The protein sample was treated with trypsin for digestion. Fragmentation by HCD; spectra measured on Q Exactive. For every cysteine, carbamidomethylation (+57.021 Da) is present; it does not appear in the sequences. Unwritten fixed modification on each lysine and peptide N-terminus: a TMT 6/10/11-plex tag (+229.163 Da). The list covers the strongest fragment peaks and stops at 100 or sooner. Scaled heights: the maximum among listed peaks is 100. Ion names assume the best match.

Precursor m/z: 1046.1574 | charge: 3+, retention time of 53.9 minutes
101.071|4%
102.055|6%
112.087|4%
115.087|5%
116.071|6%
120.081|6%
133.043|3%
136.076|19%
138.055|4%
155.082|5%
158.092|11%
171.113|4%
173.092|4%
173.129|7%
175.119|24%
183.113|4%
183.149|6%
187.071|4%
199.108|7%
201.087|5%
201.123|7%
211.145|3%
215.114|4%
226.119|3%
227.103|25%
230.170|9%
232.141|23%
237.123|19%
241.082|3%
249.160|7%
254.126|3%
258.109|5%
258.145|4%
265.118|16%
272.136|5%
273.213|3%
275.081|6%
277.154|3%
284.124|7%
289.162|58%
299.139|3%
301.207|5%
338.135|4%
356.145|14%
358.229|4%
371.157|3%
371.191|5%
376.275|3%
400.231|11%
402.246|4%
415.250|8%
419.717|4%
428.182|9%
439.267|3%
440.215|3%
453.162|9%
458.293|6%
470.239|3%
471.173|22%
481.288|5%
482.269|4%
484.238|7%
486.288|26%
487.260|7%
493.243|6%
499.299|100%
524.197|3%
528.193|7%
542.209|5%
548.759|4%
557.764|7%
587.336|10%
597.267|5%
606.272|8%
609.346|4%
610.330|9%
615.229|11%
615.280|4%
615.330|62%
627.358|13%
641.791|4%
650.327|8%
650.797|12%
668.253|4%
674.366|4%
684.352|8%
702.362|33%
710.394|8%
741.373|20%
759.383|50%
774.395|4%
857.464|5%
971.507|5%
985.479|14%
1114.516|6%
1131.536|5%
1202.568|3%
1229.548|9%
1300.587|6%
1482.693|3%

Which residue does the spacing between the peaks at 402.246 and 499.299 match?
Difference 97.053, in line with proline (P) (residue mass 97.053).

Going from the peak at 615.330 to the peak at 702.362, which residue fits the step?
The gap is 87.032, which matches serine (S), residue mass 87.032.

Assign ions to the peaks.
101.071 is Imm-Q | 102.055 is Imm-E | 112.087 is Imm-R-NH3 | 120.081 is Imm-F | 133.043 is Imm-C(cam) | 155.082 is int GP | 158.092 is y(1)-NH3+ | 171.113 is int LG | 173.092 is int AE-CO | 173.129 is int LS-CO | 175.119 is y(1)+ | 183.113 is int LS-H2O | 183.149 is int PL-CO | 187.071 is int DA | 199.108 is int PE-CO | 201.087 is int AE | 201.123 is int LS | 211.145 is int PL | 215.114 is y(2)-NH3+ | 226.119 is int QP | 227.103 is int PE | 230.170 is cleaved tag | 232.141 is y(2)+ | 258.109 is int GAE | 258.145 is int SLG | 272.136 is y(3)-NH3+ | 273.213 is a(1)+ | 275.081 is int CN | 284.124 is int GPE | 289.162 is y(3)+ | 301.207 is b(1)+ | 338.135 is int PEE-H2O | 356.145 is int PEE | 358.229 is b(2)+ | 371.157 is int ESGP | 371.191 is int LGAE | 402.246 is y(4)+ | 415.250 is b(3)+ | 458.293 is a(4)+ | 471.173 is int PEED | 482.269 is y(5)-NH3+ | 486.288 is b(4)+ | 499.299 is y(5)+ | 542.209 is int PEEDA | 587.336 is a(5)+ | 610.330 is y(6)-NH3+ | 615.330 is b(5)+ | 627.358 is y(6)+ | 674.366 is a(6)+ | 684.352 is b(6)-H2O+ | 702.362 is b(6)+ | 710.394 is y(7)-CH4SO+ | 741.373 is b(7)-H2O+ | 759.383 is b(7)+ | 774.395 is y(7)+ | 857.464 is y(8)-CH4SO+ | 971.507 is y(9)-CH4SO+ | 985.479 is b(9)+ | 1114.516 is b(10)+ | 1131.536 is y(10)-CH4SO+ | 1202.568 is y(11)-CH4SO+ | 1229.548 is b(11)+ | 1300.587 is b(12)+ | 1482.693 is b(14)-H2O+

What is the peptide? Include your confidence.
AGGAESGPEEDALSLGAEACNFM[+15.9949]QPLGGR 99%

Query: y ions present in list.
y1, y2, y3, y4, y5, y6 and y7.

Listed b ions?
b1, b2, b3, b4, b5, b6, b7, b9, b10, b11 and b12.